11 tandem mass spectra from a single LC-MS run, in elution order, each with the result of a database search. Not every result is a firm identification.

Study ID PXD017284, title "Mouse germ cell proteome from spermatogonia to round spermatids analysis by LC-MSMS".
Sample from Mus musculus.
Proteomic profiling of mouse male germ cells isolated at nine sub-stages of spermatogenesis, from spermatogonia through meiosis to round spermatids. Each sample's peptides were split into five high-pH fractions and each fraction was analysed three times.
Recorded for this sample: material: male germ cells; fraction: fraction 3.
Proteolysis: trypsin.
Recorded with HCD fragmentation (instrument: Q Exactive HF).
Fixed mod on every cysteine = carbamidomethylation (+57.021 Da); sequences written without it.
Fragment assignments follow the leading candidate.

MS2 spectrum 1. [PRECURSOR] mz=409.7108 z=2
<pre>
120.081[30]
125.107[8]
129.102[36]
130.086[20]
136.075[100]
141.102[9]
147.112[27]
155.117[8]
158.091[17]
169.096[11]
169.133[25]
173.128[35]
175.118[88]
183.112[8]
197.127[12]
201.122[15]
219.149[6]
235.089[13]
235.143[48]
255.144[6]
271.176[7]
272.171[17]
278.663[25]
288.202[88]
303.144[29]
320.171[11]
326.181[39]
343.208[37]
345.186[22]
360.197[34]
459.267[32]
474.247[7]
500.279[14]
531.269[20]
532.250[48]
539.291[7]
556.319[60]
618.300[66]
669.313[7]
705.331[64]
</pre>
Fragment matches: 175.12 -> y1+; 343.21 -> y3+; 474.25 -> y4+; 531.27 -> y5+; 618.30 -> y6+; 705.33 -> y7+; 201.12 -> b2+; 158.09 -> y1-NH3+; 326.18 -> y3-NH3+; 183.11 -> b2-H2O+; 173.13 -> a2+
Putative IDs: {"LSSGMPAR": 0.99}
PTMs: none
Elemental formula: C33H59N11O11S
Protein's organism: Mus musculus

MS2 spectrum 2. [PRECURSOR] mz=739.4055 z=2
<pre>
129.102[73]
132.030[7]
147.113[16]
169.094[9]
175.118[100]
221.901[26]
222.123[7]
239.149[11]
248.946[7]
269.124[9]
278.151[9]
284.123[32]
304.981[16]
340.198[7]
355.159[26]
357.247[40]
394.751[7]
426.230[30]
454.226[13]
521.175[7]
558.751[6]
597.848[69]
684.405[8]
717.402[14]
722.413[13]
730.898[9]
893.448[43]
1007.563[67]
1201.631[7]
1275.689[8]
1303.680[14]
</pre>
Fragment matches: 175.12 -> y1+; 684.41 -> y6+; 597.85 -> y11++; 169.09 -> b2+; 284.12 -> b3+; 355.16 -> b4+; 454.23 -> b5+; 1303.68 -> b13+; 1007.56 -> y9-NH3+; 426.23 -> a5+; 1275.69 -> a13+; 730.90 -> prec-NH3++
Putative IDs: {"APDAVPSRPTTPLR": 0.90}
PTMs: none
Elemental formula: C64H108N20O20
Protein's organism: Mus musculus

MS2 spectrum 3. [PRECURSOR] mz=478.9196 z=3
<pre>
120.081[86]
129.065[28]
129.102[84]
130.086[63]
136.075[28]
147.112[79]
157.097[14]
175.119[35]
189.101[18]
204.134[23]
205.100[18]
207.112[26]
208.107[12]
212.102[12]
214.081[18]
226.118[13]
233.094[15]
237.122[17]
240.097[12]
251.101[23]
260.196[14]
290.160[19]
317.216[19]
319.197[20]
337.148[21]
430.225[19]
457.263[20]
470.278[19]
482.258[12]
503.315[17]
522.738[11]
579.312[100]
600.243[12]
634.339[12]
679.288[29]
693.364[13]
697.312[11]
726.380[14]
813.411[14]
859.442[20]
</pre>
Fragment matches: 147.11 -> y1+; 260.20 -> y2+; 129.10 -> y1-H2O+; 130.09 -> y1-NH3+; 240.10 -> b2-NH3+; 600.24 -> b5-H2O+; 522.74 -> b9-H2O++
Putative IDs: {"QQTMELGHHILK": 0.60}

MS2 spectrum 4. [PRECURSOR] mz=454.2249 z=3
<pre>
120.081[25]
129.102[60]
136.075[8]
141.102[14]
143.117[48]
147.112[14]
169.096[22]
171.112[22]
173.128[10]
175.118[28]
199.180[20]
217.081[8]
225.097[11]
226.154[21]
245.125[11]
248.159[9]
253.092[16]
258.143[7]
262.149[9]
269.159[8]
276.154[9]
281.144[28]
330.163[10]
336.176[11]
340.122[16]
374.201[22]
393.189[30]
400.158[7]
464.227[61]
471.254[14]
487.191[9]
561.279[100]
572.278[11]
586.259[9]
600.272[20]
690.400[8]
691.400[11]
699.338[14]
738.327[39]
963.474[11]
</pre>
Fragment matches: 175.12 -> y1+; 262.15 -> y2+; 393.19 -> y3+; 464.23 -> y4+; 561.28 -> y5+; 281.14 -> y5++; 600.27 -> b5+; 699.34 -> b6+; 245.13 -> y2-NH3+; 173.13 -> a2+; 572.28 -> a5+; 141.10 -> int(PA-CO); 169.10 -> int(PA); 225.10 -> int(SH); 253.09 -> int(HD); 340.12 -> int(SHD); 400.16 -> int(HDF); 487.19 -> int(SHDF); 120.08 -> Imm-F
Putative IDs: {"LSHDFVTPAMSR": 0.99}
PTMs: none
Elemental formula: C59H93N17O18S
Protein's organism: Mus musculus

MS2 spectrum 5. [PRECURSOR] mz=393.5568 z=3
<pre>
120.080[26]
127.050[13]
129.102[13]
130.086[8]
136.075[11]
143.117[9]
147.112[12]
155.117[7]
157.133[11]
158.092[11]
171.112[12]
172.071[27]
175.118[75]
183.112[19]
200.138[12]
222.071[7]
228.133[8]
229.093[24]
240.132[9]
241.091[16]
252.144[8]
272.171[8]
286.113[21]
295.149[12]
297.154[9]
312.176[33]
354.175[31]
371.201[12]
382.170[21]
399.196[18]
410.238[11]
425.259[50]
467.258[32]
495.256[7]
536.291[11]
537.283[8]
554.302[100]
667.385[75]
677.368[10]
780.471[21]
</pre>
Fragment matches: 175.12 -> y1+; 312.18 -> y2+; 425.26 -> y3+; 554.30 -> y4+; 667.39 -> y5+; 780.47 -> y6+; 171.11 -> b2+; 228.13 -> b3+; 399.20 -> b5+; 158.09 -> y1-NH3+; 295.15 -> y2-NH3+; 536.29 -> y4-H2O+; 382.17 -> b5-NH3+; 495.26 -> b6-NH3+; 143.12 -> a2+; 200.14 -> a3+; 371.20 -> a5+; 172.07 -> int(GN); 229.09 -> int(GGN); 286.11 -> int(GGGN)
Putative IDs: {"LGGGNLLELHR": 0.99}
PTMs: none
Elemental formula: C51H87N17O15
Protein's organism: Mus musculus

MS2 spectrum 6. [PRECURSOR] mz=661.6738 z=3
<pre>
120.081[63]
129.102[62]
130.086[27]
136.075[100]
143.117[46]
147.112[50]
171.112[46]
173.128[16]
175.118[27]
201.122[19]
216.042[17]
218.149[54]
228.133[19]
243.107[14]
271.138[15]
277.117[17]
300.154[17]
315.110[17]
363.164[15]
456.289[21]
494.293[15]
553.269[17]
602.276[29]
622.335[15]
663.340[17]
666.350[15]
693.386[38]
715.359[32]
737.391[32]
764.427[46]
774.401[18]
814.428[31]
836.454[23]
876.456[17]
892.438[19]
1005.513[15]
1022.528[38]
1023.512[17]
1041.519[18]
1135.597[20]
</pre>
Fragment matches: 147.11 -> y1+; 218.15 -> y2+; 494.29 -> y4+; 693.39 -> y6+; 764.43 -> y7+; 602.28 -> b5+; 715.36 -> b6+; 814.43 -> b7+; 129.10 -> y1-H2O+; 130.09 -> y1-NH3+; 201.12 -> y2-NH3+; 228.13 -> int(VQ); 243.11 -> int(QN); 271.14 -> int(AAQ); 363.16 -> int(AQY); 136.08 -> Imm-Y
Putative IDs: {"KEENTLVQNYAAQYIAK": 0.99}
PTMs: none
Elemental formula: C88H139N23O29
Protein's organism: Mus musculus

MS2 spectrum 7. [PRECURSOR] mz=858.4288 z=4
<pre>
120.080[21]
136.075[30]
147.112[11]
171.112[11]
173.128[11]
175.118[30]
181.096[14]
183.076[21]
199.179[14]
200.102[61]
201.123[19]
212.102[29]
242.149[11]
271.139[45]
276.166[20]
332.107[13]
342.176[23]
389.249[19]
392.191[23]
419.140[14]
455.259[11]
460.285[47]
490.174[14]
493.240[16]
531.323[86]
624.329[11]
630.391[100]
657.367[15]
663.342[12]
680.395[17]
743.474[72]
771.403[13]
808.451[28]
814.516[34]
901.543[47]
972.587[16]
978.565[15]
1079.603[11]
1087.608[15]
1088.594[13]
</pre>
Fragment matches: 175.12 -> y1+; 276.17 -> y2+; 389.25 -> y3+; 460.29 -> y4+; 531.32 -> y5+; 630.39 -> y6+; 743.47 -> y7+; 814.52 -> y8+; 901.54 -> y9+; 972.59 -> y10+; 1087.61 -> y11+; 200.10 -> b2+; 271.14 -> b3+; 342.18 -> b4+; 455.26 -> b5+; 183.08 -> b2-NH3+; 171.11 -> int(GL); 332.11 -> int(SED); 419.14 -> int(SSED); 136.08 -> Imm-Y
Putative IDs: {"AQAALDSVSGLEQGHTQYLASSEDASALVAALTR": 0.90}
PTMs: none
Elemental formula: C145H236N42O54
Protein's organism: Mus musculus
Apparently also in the isolation window: IQDPLLQAVTPNPTLP, 2+, precursor 858.98. Ions: 242.15 -> b2+; 680.40 -> b6+; 808.45 -> b7+; 978.57 -> b9+; 1079.60 -> b10+

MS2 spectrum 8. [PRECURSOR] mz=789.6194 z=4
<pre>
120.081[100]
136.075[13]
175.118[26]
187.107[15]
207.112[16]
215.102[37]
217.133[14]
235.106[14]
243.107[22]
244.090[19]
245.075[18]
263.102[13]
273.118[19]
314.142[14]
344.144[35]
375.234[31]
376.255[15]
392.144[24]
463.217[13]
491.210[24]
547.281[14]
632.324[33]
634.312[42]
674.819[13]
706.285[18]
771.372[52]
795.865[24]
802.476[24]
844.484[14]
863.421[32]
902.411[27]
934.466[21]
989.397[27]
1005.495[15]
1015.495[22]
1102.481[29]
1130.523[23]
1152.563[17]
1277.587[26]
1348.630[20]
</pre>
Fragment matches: 175.12 -> y1+; 375.23 -> y3+; 547.28 -> y5+; 634.31 -> y6+; 771.37 -> y7+; 902.41 -> y8+; 1015.50 -> y9+; 1130.52 -> y10+; 1277.59 -> y11+; 1348.63 -> y12+; 674.82 -> y12++; 795.87 -> y14++; 215.10 -> b2+; 344.14 -> b3+; 491.21 -> b4+; 187.11 -> a2+; 463.22 -> a4+; 207.11 -> int(SF-CO); 235.11 -> int(SF); 243.11 -> int(NQ); 244.09 -> int(DQ); 245.08 -> int(DE); 263.10 -> int(FD); 273.12 -> int(TGN); 314.14 -> int(NQA); 392.14 -> int(DEF); 120.08 -> Imm-F
Putative IDs: {"VDEFVTGNLSFDQINQAFDLMHSGDSIR": 0.99}
PTMs: none
Elemental formula: C137H207N37O47S
Protein's organism: Mus musculus

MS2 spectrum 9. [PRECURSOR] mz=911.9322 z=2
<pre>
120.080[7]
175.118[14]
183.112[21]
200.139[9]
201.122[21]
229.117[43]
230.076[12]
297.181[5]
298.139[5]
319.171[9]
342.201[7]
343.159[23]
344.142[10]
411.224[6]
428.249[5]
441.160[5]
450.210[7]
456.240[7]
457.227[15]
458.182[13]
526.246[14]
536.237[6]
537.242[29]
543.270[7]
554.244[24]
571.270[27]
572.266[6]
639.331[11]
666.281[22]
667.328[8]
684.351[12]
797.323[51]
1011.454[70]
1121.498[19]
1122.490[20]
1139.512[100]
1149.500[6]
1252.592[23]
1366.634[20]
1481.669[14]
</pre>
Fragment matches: 175.12 -> y1+; 319.17 -> y3+; 450.21 -> y4+; 537.24 -> y5+; 666.28 -> y6+; 797.32 -> y7+; 1011.45 -> y9+; 1139.51 -> y10+; 1252.59 -> y11+; 1366.63 -> y12+; 1481.67 -> y13+; 229.12 -> b2+; 342.20 -> b3+; 457.23 -> b4+; 571.27 -> b5+; 684.35 -> b6+; 1121.50 -> y10-H2O+; 1122.49 -> y10-NH3+; 554.24 -> b5-NH3+; 667.33 -> b6-NH3+; 201.12 -> a2+; 543.27 -> a5+; 230.08 -> int(DN); 343.16 -> int(LDN); 344.14 -> int(DLD); 456.24 -> int(LDNI)
Putative IDs: {"IDLDNIQTIMESMGSR": 0.99}
PTMs: none
Elemental formula: C74H127N21O28S2

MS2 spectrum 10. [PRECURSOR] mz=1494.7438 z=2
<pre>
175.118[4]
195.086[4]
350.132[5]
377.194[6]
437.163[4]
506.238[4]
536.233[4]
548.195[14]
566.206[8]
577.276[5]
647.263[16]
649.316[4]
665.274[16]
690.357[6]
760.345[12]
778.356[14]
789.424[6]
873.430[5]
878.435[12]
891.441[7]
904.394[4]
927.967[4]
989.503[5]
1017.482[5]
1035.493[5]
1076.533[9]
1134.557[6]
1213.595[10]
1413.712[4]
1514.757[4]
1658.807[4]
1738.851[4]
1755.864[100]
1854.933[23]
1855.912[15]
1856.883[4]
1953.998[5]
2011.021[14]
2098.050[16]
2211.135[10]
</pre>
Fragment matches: 175.12 -> y1+; 377.19 -> y3+; 506.24 -> y4+; 577.28 -> y5+; 690.36 -> y6+; 789.42 -> y7+; 989.50 -> y9+; 1076.53 -> y10+; 1213.60 -> y11+; 1413.71 -> y13+; 1514.76 -> y14+; 1658.81 -> y16+; 1755.86 -> y17+; 878.44 -> y17++; 1854.93 -> y18+; 927.97 -> y18++; 1954.00 -> y19+; 2011.02 -> y20+; 2098.05 -> y21+; 2211.14 -> y22+; 566.21 -> b5+; 665.27 -> b6+; 778.36 -> b7+; 891.44 -> b8+; 1035.49 -> b10+; 1134.56 -> b11+; 1738.85 -> y17-NH3+; 548.20 -> b5-H2O+; 647.26 -> b6-H2O+; 760.35 -> b7-H2O+; 873.43 -> b8-H2O+; 1017.48 -> b10-H2O+; 350.13 -> int(SFD); 437.16 -> int(SSFD)
Putative IDs: {"ESSFDVILSGVVPGSTSLHSAEVLAEMAR": 0.99}
PTMs: none
Elemental formula: C129H210N34O45S
Protein's organism: Mus musculus

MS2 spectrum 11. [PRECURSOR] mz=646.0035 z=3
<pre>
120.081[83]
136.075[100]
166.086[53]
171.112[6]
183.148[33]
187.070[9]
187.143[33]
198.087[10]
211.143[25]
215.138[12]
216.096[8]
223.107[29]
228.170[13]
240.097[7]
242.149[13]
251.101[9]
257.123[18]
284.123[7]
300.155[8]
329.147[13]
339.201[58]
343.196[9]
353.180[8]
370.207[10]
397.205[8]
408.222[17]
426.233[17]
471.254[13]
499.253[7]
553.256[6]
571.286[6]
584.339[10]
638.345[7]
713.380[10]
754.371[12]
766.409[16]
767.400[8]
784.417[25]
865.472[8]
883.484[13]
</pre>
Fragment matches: 166.09 -> y1+; 329.15 -> y2+; 754.37 -> y6+; 215.14 -> b2+; 343.20 -> b3+; 471.25 -> b4+; 584.34 -> b5+; 713.38 -> b6+; 784.42 -> b7+; 883.48 -> b8+; 766.41 -> b7-H2O+; 865.47 -> b8-H2O+; 187.14 -> a2+; 171.11 -> int(AV); 183.15 -> int(PL-CO); 187.07 -> int(GE); 198.09 -> int(QS-H2O); 211.14 -> int(PL); 216.10 -> int(QS); 223.11 -> int(SY-CO); 242.15 -> int(IQ); 251.10 -> int(SY); 257.12 -> int(QQ); 284.12 -> int(GEP); 300.16 -> int(EAV); 339.20 -> int(PLQ); 370.21 -> int(IQQ); 397.21 -> int(LGEP); 426.23 -> int(PLQS); 499.25 -> int(QQLE); 120.08 -> Imm-F; 136.08 -> Imm-Y
Putative IDs: {"TIQQLEAVLGEPLQSYF": 0.99}
PTMs: none
Elemental formula: C89H138N20O28
Protein's organism: Mus musculus